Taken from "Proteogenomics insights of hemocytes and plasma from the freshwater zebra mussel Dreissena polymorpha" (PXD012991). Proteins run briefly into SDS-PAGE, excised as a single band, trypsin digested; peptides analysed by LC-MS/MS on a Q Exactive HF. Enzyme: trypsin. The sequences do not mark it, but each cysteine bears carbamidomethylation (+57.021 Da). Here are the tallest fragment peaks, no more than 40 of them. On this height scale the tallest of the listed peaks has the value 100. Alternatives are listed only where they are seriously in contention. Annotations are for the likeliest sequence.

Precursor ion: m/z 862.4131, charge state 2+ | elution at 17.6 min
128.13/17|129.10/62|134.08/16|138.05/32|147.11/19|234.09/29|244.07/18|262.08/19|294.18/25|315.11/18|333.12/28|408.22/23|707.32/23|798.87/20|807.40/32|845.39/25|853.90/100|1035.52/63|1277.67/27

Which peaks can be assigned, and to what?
{"prec-NH3++": 853.90, "y(8)": 1035.52, "y(1)-H2O": 129.10, "y(6)": 807.40, "a(2)": 234.09, "b(3)": 333.12, "y(10)": 1277.67, "y(2)": 294.18, "y(3)": 408.22, "b(12)-NH3++": 707.32, "b(2)": 262.08, "y(1)": 147.11, "b(2)-H2O": 244.07, "b(3)-H2O": 315.11}

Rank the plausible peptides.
{"CTANNKLDRNENFK": "near certain"}